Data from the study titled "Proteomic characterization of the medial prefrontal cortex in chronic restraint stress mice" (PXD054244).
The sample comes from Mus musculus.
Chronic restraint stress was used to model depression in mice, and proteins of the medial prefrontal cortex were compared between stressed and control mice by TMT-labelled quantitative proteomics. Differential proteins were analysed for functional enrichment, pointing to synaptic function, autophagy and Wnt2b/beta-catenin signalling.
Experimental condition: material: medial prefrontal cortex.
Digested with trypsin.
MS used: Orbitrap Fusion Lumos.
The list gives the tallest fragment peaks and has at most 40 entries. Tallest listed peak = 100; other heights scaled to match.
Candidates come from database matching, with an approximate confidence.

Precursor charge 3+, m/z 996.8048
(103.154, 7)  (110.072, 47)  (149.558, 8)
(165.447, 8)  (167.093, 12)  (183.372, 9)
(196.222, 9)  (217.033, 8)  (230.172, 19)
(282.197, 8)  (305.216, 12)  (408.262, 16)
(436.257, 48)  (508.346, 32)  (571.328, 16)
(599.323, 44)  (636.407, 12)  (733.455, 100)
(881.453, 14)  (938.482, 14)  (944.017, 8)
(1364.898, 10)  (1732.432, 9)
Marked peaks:
110.072 → Imm-H
305.216 → tag ion
408.262 → a1
436.257 → b1
508.346 → y2
571.328 → a2
599.323 → b2
636.407 → y3
733.455 → y4
881.453 → b5
938.482 → b6
Candidates:
- (+304.21)-MYPGQGPFDTC(+57.02)EDC(+57.02)VGHPQGK(+304.21)	probable, 90%
Modifications: a TMTpro tag on the N-terminus, carbamidomethylation on C11, carbamidomethylation on C14 and a TMTpro tag on K21 | Molecular formula: C116[13C]14H196N30[15N]4O40S3 | Theoretical neutral mass: 2987.3861 Da | Bonds covered: 7 of 20 | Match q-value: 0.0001 | Order not shown by the fragments: P3-Q5, P7-H17, G20-K21